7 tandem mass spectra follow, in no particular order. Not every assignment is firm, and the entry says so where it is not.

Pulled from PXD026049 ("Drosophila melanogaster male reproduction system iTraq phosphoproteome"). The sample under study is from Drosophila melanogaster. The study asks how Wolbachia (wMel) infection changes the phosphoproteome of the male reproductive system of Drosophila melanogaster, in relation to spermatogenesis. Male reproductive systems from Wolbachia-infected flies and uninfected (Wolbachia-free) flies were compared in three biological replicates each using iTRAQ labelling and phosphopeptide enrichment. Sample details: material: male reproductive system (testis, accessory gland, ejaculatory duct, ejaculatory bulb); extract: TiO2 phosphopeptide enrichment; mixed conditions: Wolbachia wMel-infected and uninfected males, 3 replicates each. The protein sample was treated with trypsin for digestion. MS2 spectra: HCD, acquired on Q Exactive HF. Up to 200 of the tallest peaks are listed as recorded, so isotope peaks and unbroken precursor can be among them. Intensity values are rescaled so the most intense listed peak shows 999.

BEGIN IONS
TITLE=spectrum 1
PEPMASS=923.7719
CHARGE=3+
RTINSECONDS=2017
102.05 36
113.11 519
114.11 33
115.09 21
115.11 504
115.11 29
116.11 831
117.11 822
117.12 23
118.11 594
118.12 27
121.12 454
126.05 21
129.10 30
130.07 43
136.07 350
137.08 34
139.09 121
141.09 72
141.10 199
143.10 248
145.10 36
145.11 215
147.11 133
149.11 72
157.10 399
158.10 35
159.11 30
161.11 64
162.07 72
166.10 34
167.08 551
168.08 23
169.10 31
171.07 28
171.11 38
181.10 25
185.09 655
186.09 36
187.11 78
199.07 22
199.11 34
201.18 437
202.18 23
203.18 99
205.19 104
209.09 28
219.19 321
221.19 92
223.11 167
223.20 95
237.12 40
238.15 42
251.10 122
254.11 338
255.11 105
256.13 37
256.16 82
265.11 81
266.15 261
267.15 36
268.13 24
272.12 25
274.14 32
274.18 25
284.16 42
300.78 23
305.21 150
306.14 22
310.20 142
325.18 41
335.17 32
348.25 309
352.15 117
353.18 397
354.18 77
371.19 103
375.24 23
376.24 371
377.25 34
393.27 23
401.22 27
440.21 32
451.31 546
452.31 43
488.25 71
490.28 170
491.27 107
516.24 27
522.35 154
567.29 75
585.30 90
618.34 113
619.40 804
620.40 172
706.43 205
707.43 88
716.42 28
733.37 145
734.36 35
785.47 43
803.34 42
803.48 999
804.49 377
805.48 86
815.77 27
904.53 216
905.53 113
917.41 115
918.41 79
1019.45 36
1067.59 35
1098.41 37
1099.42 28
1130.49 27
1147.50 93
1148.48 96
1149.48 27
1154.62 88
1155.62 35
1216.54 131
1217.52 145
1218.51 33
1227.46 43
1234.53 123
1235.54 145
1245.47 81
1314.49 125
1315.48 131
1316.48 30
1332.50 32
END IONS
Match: [iTRAQ8plex]-ANQDS[Phospho]DTESPSVSYTPSPAK[iTRAQ8plex]
Estimated confidence: 95%
Next best: none found
Explained peaks: 102.05 = Imm-E, 113.11 = tag reporter, 114.11 = tag reporter, 115.11 = tag reporter, 115.11 = tag reporter, 116.11 = tag reporter, 117.11 = tag reporter, 117.12 = tag reporter, 118.11 = tag reporter, 118.12 = tag reporter, 121.12 = tag reporter, 136.07 = Imm-Y, 137.08 = Imm-Y+i, 141.10 = internal-PA-CO, 157.10 = internal-SP-CO, 158.10 = internal-SP-CO+i, 159.11 = internal-SV-CO, 167.08 = internal-SP-H2O, 168.08 = internal-SP-H2O+i, 169.10 = internal-PA, 171.11 = internal-TP-CO, 181.10 = internal-TP-H2O, 185.09 = internal-SP, 186.09 = internal-SP+i, 187.11 = internal-SV, 199.11 = internal-TP, 223.11 = internal-SY-CO, 237.12 = internal-YT-CO, 251.10 = internal-SY, 254.11 = internal-SPS-H2O, 255.11 = internal-SPS-H2O+i, 256.13 = internal-SPA, 265.11 = internal-YT, 266.15 = internal-PSV-H2O, 267.15 = internal-PSV-H2O+i, 272.12 = internal-SPS, 274.14 = internal-SVS, 284.16 = internal-PSV, 305.21 = intact tag, 310.20 = y3^2, 348.25 = a1, 352.15 = internal-SYT, 353.18 = internal-PSPA, 354.18 = internal-PSPA+i, 371.19 = internal-SPSV, 376.24 = b1, 377.25 = b1+i, 451.31 = y1, 452.31 = y1+i, 490.28 = b2, 522.35 = y2, 618.34 = b3, 619.40 = y3, 620.40 = y3+i, 706.43 = y4, 707.43 = y4+i, 733.37 = b4, 785.47 = y5-H2O, 803.48 = y5, 804.49 = y5+i, 904.53 = y6, 905.53 = y6+i, 917.41 = b6-H3PO4, 918.41 = b6-H3PO4+i, 1067.59 = y7, 1098.41 = b7-H2O, 1099.42 = b7-H2O+i, 1147.50 = b8-H3PO4, 1154.62 = y8, 1155.62 = y8+i, 1227.46 = b8-H2O, 1234.53 = b9-H3PO4, 1235.54 = b9-H3PO4+i, 1245.47 = b8, 1314.49 = b9-H2O, 1315.48 = b9-NH3, 1316.48 = b9-NH3+i, 1332.50 = b9

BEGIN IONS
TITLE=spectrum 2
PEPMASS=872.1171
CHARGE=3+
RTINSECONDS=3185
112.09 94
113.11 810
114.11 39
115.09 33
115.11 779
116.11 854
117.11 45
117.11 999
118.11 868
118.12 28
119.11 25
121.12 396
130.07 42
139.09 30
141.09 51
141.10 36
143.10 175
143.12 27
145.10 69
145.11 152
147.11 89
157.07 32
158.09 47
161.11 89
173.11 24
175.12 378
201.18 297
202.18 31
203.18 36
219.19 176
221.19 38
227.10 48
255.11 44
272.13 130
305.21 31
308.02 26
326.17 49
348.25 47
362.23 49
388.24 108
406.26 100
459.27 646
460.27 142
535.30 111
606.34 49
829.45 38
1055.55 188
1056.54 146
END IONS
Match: [iTRAQ8plex]-TEAT[Phospho]STTTLLRPEVVGDAVNR
Estimated confidence: 35%
Next best: [iTRAQ8plex]-TEATS[Phospho]TTTLLRPEVVGDAVNR, 30%; [iTRAQ8plex]-TEATST[Phospho]TTLLRPEVVGDAVNR, 10%; [iTRAQ8plex]-TEATSTT[Phospho]TLLRPEVVGDAVNR, 10%
These differ only in where the modification sits.
Explained peaks (first sequence): 112.09 = Imm-R-NH3, 113.11 = tag reporter, 114.11 = tag reporter, 115.11 = tag reporter, 116.11 = tag reporter, 117.11 = tag reporter, 117.11 = tag reporter, 118.11 = tag reporter, 118.12 = tag reporter, 119.11 = tag reporter, 121.12 = tag reporter, 158.09 = y1-NH3, 175.12 = y1, 227.10 = internal-PE, 272.13 = y2-NH3, 326.17 = internal-PEV, 406.26 = b1, 459.27 = y4, 460.27 = y4+i, 535.30 = b2, 606.34 = b3, 829.45 = y8, 1055.55 = y10

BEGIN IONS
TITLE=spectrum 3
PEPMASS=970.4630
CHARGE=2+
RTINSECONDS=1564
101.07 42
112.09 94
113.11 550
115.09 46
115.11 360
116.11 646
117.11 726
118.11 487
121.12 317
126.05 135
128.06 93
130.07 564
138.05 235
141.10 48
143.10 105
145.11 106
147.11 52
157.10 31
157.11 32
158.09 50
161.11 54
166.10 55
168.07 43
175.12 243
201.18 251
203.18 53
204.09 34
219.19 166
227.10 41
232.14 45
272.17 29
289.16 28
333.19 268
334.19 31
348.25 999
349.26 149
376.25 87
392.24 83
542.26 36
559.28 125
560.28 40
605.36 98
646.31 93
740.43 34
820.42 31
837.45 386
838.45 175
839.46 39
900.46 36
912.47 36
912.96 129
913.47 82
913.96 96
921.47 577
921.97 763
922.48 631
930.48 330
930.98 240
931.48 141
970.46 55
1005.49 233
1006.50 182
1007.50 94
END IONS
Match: [iTRAQ8plex]-SGRYS[Phospho]PVYSPETGR
Estimated confidence: 99%
Next best: none found
Explained peaks: 112.09 = Imm-R-NH3, 113.11 = tag reporter, 115.11 = tag reporter, 116.11 = tag reporter, 117.11 = tag reporter, 118.11 = tag reporter, 121.12 = tag reporter, 157.11 = y1-H2O, 158.09 = y1-NH3, 175.12 = y1, 232.14 = y2, 333.19 = y3, 334.19 = y3+i, 392.24 = b1, 542.26 = y5-NH3, 559.28 = y5, 560.28 = y5+i, 605.36 = b3, 646.31 = y6, 837.45 = b5-H3PO4, 838.45 = b5-H3PO4+i, 839.46 = b5-H3PO4+2i, 921.47 = p-H3PO4^2, 921.97 = p-H3PO4^2+i, 922.48 = p-H3PO4^2+2i, 970.46 = p^2, 1005.49 = y9

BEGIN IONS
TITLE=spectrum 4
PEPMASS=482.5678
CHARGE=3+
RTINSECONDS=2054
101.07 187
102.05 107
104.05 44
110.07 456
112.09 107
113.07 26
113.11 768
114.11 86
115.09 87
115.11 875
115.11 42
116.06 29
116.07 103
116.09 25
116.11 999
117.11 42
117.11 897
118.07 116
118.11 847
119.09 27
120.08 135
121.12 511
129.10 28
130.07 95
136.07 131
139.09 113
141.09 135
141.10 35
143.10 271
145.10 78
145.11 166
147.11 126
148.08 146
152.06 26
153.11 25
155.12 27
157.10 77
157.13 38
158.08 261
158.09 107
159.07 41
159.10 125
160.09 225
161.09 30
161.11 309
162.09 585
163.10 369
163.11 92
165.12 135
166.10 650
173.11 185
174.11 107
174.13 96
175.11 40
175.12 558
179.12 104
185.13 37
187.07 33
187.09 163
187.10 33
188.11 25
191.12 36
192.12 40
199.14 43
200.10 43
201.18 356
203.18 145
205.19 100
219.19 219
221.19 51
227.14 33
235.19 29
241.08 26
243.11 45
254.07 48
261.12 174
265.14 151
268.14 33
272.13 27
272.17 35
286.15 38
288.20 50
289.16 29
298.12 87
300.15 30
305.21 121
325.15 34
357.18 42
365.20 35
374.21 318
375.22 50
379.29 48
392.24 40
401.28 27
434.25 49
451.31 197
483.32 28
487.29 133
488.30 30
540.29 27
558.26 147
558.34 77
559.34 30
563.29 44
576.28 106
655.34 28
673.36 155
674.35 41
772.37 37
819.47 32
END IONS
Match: [iTRAQ8plex]-SS[Phospho]DVDALAQR
Estimated confidence: 95%
Next best: none found
Explained peaks: 101.07 = Imm-Q, 112.09 = Imm-R-NH3, 113.11 = tag reporter, 114.11 = tag reporter, 115.11 = tag reporter, 115.11 = tag reporter, 116.11 = tag reporter, 117.11 = tag reporter, 117.11 = tag reporter, 118.11 = tag reporter, 121.12 = tag reporter, 158.09 = y1-NH3, 175.12 = y1, 286.15 = y2-NH3, 357.18 = y3-NH3, 374.21 = y3, 375.22 = y3+i, 392.24 = b1, 487.29 = y4, 488.30 = y4+i, 576.28 = b3-H3PO4, 655.34 = y6-H2O, 673.36 = y6

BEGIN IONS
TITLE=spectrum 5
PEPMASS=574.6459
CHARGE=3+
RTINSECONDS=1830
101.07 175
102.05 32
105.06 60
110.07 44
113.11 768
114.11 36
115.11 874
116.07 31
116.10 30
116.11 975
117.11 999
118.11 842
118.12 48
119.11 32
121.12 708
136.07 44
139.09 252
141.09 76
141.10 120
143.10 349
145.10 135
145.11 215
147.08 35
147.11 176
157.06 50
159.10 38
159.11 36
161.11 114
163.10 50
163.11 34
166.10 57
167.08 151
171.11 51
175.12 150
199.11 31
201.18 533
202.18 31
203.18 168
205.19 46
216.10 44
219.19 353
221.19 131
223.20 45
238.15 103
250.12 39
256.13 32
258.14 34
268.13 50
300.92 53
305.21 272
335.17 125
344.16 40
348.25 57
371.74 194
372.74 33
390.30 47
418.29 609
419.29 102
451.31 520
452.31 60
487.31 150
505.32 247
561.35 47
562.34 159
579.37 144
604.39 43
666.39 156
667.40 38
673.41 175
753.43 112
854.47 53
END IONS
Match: [iTRAQ8plex]-LSVS[Phospho]PTSSQK[iTRAQ8plex]
Estimated confidence: 99%
Next best: none found
Explained peaks: 101.07 = Imm-Q, 113.11 = tag reporter, 114.11 = tag reporter, 115.11 = tag reporter, 116.10 = tag reporter, 116.11 = tag reporter, 117.11 = tag reporter, 118.11 = tag reporter, 118.12 = tag reporter, 119.11 = tag reporter, 121.12 = tag reporter, 305.21 = intact tag, 390.30 = a1, 418.29 = b1, 419.29 = b1+i, 451.31 = y1, 452.31 = y1+i, 487.31 = b2-H2O, 505.32 = b2, 561.35 = y2-H2O, 562.34 = y2-NH3, 579.37 = y2, 604.39 = b3, 666.39 = y3, 667.40 = y3+i, 673.41 = b4-H3PO4, 753.43 = y4, 854.47 = y5

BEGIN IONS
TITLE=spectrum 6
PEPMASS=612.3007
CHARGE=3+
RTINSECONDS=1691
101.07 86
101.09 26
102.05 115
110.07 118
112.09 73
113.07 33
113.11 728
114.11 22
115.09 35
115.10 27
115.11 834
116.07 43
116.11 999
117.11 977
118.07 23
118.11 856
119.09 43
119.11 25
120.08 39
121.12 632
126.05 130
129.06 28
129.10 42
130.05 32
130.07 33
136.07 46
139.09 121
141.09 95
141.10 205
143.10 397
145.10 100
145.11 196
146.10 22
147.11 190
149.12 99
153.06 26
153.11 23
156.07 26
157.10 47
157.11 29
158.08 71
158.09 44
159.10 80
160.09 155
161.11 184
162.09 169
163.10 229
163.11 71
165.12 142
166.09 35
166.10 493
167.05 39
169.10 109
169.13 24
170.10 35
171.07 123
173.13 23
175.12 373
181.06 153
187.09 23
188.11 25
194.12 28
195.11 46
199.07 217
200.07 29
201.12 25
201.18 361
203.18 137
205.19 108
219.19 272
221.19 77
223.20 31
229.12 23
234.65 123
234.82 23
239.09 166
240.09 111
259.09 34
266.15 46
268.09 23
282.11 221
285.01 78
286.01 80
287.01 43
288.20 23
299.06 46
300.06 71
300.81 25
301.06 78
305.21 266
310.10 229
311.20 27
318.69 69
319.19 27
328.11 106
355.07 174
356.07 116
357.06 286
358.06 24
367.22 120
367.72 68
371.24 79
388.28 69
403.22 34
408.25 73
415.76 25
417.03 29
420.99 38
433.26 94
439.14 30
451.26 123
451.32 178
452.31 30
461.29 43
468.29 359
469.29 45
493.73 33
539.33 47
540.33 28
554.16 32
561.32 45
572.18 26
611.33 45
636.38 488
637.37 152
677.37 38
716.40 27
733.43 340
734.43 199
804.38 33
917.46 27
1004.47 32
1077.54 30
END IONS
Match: [Acetyl]-SS[Phospho]EEDK[iTRAQ8plex]PPAPPVR
Estimated confidence: 70%
Next best: [Acetyl]-S[Phospho]SEEDK[iTRAQ8plex]PPAPPVR, 30%
These differ only in where the modification sits.
Explained peaks (first sequence): 102.05 = a1, 112.09 = Imm-R-NH3, 113.11 = tag reporter, 114.11 = tag reporter, 115.11 = tag reporter, 116.11 = tag reporter, 117.11 = tag reporter, 118.11 = tag reporter, 119.11 = tag reporter, 121.12 = tag reporter, 130.05 = b1, 157.11 = y1-H2O, 158.09 = y1-NH3, 175.12 = y1, 199.07 = b2-H3PO4, 200.07 = b2-H3PO4+i, 234.65 = y4^2, 266.15 = internal-PPA, 305.21 = intact tag, 318.69 = y6^2, 328.11 = b3-H3PO4, 367.22 = y7^2, 367.72 = y7^2+i, 371.24 = y3, 451.26 = y4-NH3, 468.29 = y4, 469.29 = y4+i, 539.33 = y5, 540.33 = y5+i, 572.18 = b5-H3PO4, 636.38 = y6, 677.37 = internal-EDK[iTRAQ8plex], 716.40 = y7-NH3, 733.43 = y7, 734.43 = y7+i, 1004.47 = b6-H3PO4

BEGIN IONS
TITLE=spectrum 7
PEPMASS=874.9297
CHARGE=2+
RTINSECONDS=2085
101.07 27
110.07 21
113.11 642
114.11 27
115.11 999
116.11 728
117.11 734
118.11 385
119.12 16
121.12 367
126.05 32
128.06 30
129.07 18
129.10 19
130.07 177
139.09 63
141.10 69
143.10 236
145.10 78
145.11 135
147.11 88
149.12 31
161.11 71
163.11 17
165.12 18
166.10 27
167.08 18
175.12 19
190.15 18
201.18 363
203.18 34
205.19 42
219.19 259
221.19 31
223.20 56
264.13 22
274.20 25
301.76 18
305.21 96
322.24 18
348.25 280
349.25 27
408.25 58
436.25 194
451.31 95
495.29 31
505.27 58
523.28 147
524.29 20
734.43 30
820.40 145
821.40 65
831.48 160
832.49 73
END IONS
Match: [iTRAQ8plex]-MSPMS[Phospho]PPGEK[iTRAQ8plex]
Estimated confidence: 99%
Next best: none found
Explained peaks: 113.11 = tag reporter, 114.11 = tag reporter, 115.11 = tag reporter, 116.11 = tag reporter, 117.11 = tag reporter, 118.11 = tag reporter, 119.12 = tag reporter, 121.12 = tag reporter, 305.21 = intact tag, 408.25 = a1, 436.25 = b1, 451.31 = y1, 495.29 = a2, 505.27 = b2-H2O, 523.28 = b2, 524.29 = b2+i, 734.43 = y4, 820.40 = b5-H3PO4, 821.40 = b5-H3PO4+i, 831.48 = y5, 832.49 = y5+i